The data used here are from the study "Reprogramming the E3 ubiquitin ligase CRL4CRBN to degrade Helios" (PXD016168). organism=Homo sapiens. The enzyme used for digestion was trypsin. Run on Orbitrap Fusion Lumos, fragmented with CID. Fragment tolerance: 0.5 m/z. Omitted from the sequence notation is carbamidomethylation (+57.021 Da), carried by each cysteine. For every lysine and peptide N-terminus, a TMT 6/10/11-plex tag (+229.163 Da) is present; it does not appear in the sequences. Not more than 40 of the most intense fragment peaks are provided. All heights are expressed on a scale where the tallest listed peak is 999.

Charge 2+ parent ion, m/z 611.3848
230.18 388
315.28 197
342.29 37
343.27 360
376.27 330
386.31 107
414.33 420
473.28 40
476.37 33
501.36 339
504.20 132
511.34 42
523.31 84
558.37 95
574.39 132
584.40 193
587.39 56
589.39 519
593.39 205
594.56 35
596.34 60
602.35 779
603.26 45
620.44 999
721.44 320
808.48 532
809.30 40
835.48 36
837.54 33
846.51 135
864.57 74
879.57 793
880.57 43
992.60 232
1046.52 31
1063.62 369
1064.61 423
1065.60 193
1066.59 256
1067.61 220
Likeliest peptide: LASTPFK (0.99)
Modified residues: only the fixed ones; Elemental formula: C52[13C]8H98N10[15N]2O14; Intensity explained: 54%; Bond coverage: 6 of 6; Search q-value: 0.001; Taxon: Homo sapiens; Observed mass: 1220.755 Da; Order not fixed by the main ion series: none
Identified fragments: [(315.28, "a1"), (343.27, "b1"), (376.27, "y1"), (386.31, "a2"), (414.33, "b2"), (473.28, "a3"), (501.36, "b3"), (523.31, "y2"), (574.39, "a4"), (584.40, "b4-H2O"), (620.44, "y3"), (721.44, "y4"), (808.48, "y5"), (809.30, "y5 13C"), (846.51, "b6"), (879.57, "y6"), (880.57, "y6 13C")]